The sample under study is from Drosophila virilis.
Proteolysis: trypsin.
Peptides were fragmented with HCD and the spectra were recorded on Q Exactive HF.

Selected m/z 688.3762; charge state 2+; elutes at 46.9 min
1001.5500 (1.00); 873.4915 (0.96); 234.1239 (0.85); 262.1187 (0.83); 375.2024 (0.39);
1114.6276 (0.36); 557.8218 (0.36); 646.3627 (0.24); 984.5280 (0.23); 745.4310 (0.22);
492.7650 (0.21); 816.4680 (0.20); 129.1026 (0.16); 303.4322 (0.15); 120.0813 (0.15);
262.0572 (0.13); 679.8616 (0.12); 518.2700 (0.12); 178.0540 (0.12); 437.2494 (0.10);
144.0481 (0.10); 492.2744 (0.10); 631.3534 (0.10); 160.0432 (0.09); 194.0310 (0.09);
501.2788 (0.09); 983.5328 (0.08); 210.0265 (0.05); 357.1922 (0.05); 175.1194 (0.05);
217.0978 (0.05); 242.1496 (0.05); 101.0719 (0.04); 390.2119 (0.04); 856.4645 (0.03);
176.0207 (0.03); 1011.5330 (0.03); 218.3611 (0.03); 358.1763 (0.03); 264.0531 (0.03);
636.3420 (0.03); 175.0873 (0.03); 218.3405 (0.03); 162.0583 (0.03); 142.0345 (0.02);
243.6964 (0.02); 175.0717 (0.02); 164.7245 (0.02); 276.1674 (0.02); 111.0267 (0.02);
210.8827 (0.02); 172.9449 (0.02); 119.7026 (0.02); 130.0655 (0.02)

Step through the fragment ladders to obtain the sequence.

The precursor ion at m/z 688.3762 carries charge 2+, so its neutral mass is 1374.738 Da.

From a start of water plus a proton (19.018), the y ions read from the C-terminal end:
y1 175.1194: +156.1016 = R
y2 276.1674: +101.0480 = T
y3 390.2119: +114.0445 = N
y4 518.2700: +128.0581 = Q
y5 646.3627: +128.0927 = K
y6 745.4310: +99.0683 = V
y7 816.4680: +71.0370 = A
y8 873.4915: +57.0235 = G
y9 1001.5500: +128.0585 = Q
y10 1114.6276: +113.0776 = L/I
Gap from the last y ion to MH+: 261.12 = possibly F + N

b series, reading in from the N-terminus, initial value a proton (1.007):
b2 262.1187: +261.1114 = possibly F + N
b3 375.2024: +113.0837 = L/I

From these steps alone: <261.1114>LQGAVKQNTR. Read L as L or I.

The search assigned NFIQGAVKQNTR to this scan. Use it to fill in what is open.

Gap 261.1114 -> NF (261.111)
Total: 1374.737 Da calculated, 1374.738 Da from the precursor.

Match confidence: 99%
Fragment annotation:
mz,ion
175.1194,y1
276.1674,y2
390.2119,y3
518.2700,y4
646.3627,y5
745.4310,y6
816.4680,y7
873.4915,y8
437.2494,y8^2
1001.5500,y9
501.2788,y9^2
1114.6276,y10
557.8218,y10^2
631.3534,y11^2
262.1187,b2
375.2024,b3
856.4645,y8-17
983.5328,y9-18
984.5280,y9-17
492.2744,y9-18^2
492.7650,y9-17^2
357.1922,b3-18
358.1763,b3-17
234.1239,a2
679.8616,precursor-17^2
242.1496,int IQ
101.0719,imm Q
120.0813,imm F